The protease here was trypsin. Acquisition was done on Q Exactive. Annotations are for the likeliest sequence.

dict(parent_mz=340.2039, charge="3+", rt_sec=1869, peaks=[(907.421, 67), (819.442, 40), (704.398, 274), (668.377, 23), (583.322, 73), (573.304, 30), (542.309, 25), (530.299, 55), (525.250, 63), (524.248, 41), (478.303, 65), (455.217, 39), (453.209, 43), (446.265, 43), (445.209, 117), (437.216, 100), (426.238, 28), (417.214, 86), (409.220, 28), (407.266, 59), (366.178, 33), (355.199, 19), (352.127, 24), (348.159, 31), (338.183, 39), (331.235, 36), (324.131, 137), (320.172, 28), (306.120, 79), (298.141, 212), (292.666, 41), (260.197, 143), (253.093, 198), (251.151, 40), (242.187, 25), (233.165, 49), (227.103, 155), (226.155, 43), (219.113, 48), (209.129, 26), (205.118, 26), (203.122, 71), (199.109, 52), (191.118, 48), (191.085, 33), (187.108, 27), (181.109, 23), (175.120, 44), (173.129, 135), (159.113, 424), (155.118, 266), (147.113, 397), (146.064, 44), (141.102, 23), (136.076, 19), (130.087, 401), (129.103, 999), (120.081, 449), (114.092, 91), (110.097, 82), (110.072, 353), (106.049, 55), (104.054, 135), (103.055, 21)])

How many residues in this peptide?
Number of residues: 9.

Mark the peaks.
y1-H2O 129.103, F immonium 120.081, a2 159.113, y1-NH3 130.087, y1 147.113, y6 704.398, internal PEA 298.141, y2 260.197, internal PEAF 445.209, y4 478.303, y3 407.266, internal KPEA 426.238, b2 187.108, y2-H2O 242.187, internal KPE 355.199

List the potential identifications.
SVKPEAFLK, 0.99

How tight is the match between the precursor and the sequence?
Theoretical m/z = 340.2026, thus error = +3.9 ppm.

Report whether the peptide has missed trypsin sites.
Missed sites: 0.

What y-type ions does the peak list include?
y1, y2, y3, y4 and y6.